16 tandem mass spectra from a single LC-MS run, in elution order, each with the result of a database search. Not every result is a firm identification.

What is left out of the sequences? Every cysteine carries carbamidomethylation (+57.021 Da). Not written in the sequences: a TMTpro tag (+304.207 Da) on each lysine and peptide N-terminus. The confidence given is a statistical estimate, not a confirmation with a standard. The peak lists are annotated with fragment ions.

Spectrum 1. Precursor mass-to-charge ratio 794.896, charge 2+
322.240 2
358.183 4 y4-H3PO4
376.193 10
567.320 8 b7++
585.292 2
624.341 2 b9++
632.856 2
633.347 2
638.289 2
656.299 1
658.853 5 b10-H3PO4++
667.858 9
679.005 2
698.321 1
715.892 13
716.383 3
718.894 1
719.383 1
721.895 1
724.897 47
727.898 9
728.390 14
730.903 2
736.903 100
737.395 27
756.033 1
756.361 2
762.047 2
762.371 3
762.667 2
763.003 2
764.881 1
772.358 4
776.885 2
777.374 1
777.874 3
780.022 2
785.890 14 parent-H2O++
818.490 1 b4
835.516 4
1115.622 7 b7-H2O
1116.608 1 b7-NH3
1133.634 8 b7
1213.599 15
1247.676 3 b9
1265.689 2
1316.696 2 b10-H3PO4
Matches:
* SRRNSLDGGS(ph)R - 0.90
Monoisotopic mass: 1587.7803 Da
Bonds covered: 3 of 10
Observed mass: 1587.777 Da
Stretches of unproven order: S1-N4, S5-D7, S10-R11

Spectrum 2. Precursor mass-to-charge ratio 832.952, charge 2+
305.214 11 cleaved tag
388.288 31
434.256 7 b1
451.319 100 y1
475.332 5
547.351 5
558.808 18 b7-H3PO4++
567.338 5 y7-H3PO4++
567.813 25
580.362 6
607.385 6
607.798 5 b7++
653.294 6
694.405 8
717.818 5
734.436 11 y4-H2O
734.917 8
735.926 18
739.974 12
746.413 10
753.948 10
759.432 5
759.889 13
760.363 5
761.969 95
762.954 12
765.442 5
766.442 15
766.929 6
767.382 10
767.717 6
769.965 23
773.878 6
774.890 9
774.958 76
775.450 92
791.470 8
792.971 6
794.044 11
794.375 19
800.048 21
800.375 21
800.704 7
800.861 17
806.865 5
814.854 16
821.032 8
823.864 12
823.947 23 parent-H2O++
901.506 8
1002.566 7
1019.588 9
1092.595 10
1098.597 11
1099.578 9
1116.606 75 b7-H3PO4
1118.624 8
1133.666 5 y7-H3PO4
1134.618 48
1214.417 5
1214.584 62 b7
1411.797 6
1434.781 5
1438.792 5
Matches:
* ERS(ph)RSVDK - 0.50
* ERSRS(ph)VDK - 0.40
The fragments leave the site open.
Observed mass: 1663.889 Da

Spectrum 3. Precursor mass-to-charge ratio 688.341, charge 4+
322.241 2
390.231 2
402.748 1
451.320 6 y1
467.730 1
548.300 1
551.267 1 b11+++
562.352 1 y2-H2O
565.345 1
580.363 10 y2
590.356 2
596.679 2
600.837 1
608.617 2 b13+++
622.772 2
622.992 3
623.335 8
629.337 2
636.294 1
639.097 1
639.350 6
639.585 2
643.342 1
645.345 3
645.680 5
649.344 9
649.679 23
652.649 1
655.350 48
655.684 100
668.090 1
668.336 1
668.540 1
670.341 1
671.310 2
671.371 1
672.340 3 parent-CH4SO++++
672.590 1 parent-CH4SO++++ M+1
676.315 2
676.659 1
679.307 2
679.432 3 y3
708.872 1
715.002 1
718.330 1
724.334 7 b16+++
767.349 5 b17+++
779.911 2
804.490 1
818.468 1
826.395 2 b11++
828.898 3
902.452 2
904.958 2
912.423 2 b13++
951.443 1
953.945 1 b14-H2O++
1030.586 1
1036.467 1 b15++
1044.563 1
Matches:
* RSRS(ph)PTPQNQDGDTM(ox)VEK - 0.45
* RSRSPT(ph)PQNQDGDTM(ox)VEK - 0.35
* RS(ph)RSPTPQNQDGDTM(ox)VEK - 0.10
The fragments leave the site open.
Observed mass: 2749.335 Da

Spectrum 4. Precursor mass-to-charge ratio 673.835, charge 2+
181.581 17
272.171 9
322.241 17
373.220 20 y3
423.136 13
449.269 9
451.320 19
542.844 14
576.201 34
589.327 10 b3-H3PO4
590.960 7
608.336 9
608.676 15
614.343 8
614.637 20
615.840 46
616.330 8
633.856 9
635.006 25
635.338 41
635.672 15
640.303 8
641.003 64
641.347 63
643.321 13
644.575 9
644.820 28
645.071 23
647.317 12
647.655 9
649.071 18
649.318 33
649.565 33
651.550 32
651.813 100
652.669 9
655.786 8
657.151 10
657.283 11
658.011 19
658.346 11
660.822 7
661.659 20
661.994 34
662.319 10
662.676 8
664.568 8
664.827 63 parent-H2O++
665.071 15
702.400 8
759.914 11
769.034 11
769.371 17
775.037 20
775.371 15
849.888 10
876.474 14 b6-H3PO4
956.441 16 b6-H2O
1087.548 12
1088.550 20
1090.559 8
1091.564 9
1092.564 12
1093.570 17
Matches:
* S(ph)QSTSVPTR - 0.55
* SQS(ph)TSVPTR - 0.25
* SQST(ph)SVPTR - 0.05
* other - 0.15
The fragments leave the site open.
Observed mass: 1345.655 Da

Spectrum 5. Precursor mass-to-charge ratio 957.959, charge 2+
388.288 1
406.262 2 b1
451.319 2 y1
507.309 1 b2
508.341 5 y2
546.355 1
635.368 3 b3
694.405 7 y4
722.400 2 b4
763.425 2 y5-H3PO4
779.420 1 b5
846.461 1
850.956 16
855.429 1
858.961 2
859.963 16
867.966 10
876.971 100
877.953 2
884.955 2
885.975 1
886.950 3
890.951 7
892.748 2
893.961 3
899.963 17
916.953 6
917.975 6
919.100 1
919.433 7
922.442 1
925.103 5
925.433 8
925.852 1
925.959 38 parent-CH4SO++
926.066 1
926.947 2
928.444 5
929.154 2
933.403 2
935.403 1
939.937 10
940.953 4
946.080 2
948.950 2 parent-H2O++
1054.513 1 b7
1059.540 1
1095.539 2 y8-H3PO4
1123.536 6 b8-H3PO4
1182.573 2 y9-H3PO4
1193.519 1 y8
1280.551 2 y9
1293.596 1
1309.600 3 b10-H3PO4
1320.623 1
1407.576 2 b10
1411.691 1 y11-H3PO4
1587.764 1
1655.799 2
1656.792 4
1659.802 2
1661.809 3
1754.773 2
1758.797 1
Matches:
* TTQSGQM(ox)S(ph)GEGK - 0.90
Monoisotopic mass: 1913.9051 Da
Bonds covered: 9 of 11
Observed mass: 1913.903 Da
Stretches of unproven order: Q6-M7, G9-E10

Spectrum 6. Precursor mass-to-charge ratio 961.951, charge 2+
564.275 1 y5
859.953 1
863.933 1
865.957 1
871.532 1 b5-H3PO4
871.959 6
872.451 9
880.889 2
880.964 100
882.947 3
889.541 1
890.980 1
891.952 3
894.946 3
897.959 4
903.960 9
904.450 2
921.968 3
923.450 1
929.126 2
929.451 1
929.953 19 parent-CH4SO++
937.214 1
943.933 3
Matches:
* RLS(ph)VENM(ox)ESSSQR - 0.25
* RLSVENM(ox)ES(ph)SSQR - 0.10
* RLSVENM(ox)ESS(ph)SQR - 0.10
* RLSVENM(ox)ESSS(ph)QR - 0.10
* other - 0.45
The fragments leave the site open.
Observed mass: 1921.887 Da

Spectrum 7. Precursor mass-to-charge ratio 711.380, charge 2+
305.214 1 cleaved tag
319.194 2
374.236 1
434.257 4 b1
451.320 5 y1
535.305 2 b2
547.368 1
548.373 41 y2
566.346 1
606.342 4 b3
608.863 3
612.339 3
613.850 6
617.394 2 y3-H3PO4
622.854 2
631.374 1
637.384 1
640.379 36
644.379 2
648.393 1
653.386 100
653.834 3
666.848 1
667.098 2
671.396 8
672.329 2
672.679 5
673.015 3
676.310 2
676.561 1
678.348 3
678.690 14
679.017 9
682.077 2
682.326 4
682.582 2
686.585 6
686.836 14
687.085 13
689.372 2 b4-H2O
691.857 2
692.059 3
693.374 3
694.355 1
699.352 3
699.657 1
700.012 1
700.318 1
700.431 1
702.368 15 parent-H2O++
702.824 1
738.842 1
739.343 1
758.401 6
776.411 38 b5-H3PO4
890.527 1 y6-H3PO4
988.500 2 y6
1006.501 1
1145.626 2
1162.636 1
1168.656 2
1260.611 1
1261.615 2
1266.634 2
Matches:
* ETATS(ph)PK - 0.90
* ETAT(ph)SPK - 0.05
The fragments leave the site open.
Monoisotopic mass: 1420.7460 Da
Bonds covered: 5 of 6
Observed mass: 1420.745 Da
Stretches of unproven order: T4-S5

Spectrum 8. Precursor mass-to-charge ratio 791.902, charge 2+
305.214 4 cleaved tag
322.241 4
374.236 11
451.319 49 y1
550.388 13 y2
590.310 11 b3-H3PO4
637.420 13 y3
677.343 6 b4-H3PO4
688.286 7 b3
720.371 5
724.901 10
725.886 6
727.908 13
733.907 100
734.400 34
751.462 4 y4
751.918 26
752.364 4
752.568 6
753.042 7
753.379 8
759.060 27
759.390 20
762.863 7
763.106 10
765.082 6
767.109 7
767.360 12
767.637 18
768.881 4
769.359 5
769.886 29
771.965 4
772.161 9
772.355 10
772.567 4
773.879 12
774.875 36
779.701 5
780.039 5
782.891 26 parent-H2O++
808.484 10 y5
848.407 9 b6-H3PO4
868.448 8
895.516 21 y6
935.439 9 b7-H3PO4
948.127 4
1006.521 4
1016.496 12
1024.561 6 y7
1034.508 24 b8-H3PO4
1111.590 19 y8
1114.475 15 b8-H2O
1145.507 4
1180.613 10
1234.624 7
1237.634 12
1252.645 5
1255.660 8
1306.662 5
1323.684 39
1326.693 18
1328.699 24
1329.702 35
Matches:
* S(ph)SESGNSVK - 0.98
Monoisotopic mass: 1581.7897 Da
Bonds covered: 8 of 8
Observed mass: 1581.789 Da
Stretches of unproven order: none

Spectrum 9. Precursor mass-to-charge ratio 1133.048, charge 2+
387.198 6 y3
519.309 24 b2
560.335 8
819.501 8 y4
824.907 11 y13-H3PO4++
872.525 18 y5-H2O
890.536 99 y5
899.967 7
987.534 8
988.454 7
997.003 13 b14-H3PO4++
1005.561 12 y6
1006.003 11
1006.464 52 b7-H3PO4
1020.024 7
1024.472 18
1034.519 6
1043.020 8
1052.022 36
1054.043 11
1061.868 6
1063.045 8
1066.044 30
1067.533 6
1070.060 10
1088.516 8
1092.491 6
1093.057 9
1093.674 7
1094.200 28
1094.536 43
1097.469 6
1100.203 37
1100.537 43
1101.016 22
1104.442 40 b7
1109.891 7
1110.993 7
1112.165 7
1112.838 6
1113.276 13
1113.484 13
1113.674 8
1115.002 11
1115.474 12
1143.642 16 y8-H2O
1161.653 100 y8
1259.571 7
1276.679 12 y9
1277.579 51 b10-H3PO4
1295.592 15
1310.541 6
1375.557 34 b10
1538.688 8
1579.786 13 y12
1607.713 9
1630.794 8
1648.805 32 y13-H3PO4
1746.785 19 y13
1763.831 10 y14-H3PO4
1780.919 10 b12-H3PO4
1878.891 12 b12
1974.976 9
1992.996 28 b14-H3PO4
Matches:
* VDS(ph)SSEDGVDAKPDR - 0.95
Monoisotopic mass: 2264.0819 Da
Bonds covered: 8 of 14
Observed mass: 2264.081 Da
Stretches of unproven order: V1-D2, S4-E6, G8-V9, P13-R15

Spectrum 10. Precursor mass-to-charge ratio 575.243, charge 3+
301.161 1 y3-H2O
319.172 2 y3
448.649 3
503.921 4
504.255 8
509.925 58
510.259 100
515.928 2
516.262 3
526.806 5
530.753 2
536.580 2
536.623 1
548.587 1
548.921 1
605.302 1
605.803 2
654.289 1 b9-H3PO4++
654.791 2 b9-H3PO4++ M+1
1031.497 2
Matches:
* SS(ph)FFGDRGS(ph)GSR - 0.30
* S(ph)SFFGDRGS(ph)GSR - 0.25
* other - 0.45
The fragments leave the site open.
Observed mass: 1722.707 Da

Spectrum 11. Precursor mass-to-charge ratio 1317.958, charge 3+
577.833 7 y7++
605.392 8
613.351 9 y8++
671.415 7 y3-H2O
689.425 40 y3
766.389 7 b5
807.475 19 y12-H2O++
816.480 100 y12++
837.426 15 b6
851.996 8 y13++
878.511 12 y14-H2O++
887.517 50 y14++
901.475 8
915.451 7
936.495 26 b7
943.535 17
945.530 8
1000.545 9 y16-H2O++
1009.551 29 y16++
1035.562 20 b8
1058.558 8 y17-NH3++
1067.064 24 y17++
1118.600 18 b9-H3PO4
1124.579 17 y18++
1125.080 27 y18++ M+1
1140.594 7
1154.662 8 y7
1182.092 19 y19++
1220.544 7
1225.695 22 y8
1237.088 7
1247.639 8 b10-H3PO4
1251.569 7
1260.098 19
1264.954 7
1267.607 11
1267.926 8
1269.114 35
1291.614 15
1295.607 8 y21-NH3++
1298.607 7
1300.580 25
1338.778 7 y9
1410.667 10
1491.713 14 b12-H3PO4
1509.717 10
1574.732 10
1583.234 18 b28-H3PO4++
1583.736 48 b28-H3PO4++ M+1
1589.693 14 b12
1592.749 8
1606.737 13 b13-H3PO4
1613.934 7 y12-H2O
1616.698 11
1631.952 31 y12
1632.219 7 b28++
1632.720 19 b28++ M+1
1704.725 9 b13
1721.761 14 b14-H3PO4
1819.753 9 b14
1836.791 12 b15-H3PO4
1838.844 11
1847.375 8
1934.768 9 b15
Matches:
* GSETSAVVT(ph)EEDDDDEDAAPPVIAPRPDHTK - 0.99
Monoisotopic mass: 3950.8556 Da
Bonds covered: 15 of 30
Observed mass: 3950.852 Da
Stretches of unproven order: G1-S5, T9-D12, E16-D17, P20-V22, P25-D28, H29-K31

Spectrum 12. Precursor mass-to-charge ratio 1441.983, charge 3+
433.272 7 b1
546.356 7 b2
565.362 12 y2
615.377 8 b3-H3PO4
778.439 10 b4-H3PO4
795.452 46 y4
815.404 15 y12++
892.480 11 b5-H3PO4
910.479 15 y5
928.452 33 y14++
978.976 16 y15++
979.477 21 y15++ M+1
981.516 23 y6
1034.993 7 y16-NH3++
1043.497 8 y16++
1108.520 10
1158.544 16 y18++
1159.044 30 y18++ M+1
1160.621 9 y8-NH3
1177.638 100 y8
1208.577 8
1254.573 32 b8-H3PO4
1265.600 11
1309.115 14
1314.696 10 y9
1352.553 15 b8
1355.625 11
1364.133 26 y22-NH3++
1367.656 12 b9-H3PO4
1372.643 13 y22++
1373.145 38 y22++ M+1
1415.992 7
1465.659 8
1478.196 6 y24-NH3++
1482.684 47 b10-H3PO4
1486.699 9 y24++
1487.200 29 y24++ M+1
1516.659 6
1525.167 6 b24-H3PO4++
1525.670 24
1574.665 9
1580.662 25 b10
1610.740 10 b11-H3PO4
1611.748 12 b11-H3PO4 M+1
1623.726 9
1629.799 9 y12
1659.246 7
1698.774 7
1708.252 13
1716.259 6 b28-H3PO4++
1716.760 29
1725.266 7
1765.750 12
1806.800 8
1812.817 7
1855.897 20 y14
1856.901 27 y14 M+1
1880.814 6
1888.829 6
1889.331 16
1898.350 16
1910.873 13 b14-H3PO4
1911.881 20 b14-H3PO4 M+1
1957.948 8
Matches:
* QIS(ph)YNCSDLDQSNVTEETPEGEEHPVADTENK - 0.98
Monoisotopic mass: 4322.9295 Da
Bonds covered: 15 of 31
Observed mass: 4322.927 Da
Stretches of unproven order: S3-D8, L9-D10, Q11-V14, T15-E16, P19-E20, G21-E23, P25-V26, T29-E30, N31-K32

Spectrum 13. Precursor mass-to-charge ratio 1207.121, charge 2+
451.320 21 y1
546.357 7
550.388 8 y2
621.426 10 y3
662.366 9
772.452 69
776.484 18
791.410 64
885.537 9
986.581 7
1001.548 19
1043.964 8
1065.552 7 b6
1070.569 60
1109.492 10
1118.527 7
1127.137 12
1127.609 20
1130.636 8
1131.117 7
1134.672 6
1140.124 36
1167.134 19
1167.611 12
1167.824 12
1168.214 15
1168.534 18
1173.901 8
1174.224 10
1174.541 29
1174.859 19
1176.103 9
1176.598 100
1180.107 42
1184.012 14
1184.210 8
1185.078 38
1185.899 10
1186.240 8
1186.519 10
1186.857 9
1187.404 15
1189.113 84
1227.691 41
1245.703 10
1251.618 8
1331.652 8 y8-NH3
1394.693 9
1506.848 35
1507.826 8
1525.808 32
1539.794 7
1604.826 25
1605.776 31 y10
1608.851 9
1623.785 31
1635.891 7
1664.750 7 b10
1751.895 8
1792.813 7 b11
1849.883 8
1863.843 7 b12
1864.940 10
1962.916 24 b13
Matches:
* FLENQEQEY(ph)VQAVK - 0.90
Monoisotopic mass: 2412.2223 Da
Bonds covered: 6 of 13
Observed mass: 2412.227 Da
Stretches of unproven order: F1-N4, Q5-E6, Q7-V10

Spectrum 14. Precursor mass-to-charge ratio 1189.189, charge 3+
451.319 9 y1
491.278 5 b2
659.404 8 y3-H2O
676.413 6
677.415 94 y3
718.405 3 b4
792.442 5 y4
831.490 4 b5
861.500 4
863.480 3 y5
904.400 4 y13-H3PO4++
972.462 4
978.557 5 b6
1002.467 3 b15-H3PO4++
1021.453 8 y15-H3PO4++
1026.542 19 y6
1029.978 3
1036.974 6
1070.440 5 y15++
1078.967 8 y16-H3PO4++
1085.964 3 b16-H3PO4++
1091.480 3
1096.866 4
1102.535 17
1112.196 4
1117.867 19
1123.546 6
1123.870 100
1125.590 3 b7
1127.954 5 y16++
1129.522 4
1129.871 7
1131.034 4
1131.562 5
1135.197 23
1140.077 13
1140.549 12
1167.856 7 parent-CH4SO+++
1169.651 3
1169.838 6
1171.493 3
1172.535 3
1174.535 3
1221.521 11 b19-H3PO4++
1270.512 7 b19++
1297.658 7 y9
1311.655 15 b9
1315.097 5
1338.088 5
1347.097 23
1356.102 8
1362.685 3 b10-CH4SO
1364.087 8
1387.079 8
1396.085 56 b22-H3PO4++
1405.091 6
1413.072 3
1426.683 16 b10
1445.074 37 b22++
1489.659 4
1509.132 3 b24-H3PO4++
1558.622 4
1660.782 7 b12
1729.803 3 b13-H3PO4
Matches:
* ADVQLFM(ox)ADDAYS(ph)HHS(ph)GVDYADPEK - 0.99
Monoisotopic mass: 3564.5443 Da
Bonds covered: 14 of 24
Observed mass: 3564.545 Da
Stretches of unproven order: A1-D2, V3-Q4, A8-D9, A11-Y12, S13-S16, G17-D19, P23-E24

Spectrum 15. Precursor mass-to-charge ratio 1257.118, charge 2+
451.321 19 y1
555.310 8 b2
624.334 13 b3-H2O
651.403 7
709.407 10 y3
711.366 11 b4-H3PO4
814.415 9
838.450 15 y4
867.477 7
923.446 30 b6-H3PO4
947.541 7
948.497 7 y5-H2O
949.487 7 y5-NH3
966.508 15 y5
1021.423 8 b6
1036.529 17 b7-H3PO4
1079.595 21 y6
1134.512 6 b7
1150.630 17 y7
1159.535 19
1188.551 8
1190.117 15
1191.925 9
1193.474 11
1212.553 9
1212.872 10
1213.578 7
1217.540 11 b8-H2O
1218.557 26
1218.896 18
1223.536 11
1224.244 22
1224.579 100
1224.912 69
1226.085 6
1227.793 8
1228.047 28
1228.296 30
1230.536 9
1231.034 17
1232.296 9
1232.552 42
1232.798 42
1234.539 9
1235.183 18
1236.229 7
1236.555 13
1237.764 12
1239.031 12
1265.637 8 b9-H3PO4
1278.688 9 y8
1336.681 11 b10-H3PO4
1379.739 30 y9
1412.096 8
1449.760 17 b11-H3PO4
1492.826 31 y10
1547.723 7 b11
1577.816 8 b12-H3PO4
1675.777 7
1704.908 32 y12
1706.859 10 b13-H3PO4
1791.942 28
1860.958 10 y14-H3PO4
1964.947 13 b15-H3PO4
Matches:
* SYSS(ph)PDITQALQEEEK - 0.50
* SYS(ph)SPDITQALQEEEK - 0.50
The fragments leave the site open.
Observed mass: 2512.221 Da

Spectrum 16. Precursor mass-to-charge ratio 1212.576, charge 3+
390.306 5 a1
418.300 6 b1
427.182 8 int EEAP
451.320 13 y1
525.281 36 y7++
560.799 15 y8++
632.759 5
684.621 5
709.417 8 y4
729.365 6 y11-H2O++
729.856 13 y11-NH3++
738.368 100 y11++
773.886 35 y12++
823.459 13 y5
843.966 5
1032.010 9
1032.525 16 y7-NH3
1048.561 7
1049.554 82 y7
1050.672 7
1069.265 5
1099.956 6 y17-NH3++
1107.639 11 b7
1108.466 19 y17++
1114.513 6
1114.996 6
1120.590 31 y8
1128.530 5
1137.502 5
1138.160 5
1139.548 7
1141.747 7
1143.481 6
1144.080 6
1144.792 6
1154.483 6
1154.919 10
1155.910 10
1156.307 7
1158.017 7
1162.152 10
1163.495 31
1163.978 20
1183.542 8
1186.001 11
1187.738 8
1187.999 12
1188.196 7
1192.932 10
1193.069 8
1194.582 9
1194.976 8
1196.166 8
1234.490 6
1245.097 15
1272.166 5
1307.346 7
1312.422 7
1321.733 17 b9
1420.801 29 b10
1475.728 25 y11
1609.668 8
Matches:
* ISIFDNLDVVS(ph)EDEEAPEEAPENGSNK - 0.90
Monoisotopic mass: 3634.7061 Da
Bonds covered: 11 of 26
Observed mass: 3634.706 Da
Stretches of unproven order: S2-L7, D8-V9, S11-E15, P17-E19, P21-E22, G24-N26

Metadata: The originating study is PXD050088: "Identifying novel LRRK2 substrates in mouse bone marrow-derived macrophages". This one is from Mus musculus. Experimental condition: material: bone marrow-derived macrophages. The protein sample was treated with trypsin for digestion. The mass spectrometer used was Orbitrap Eclipse, with CID as the fragmentation method.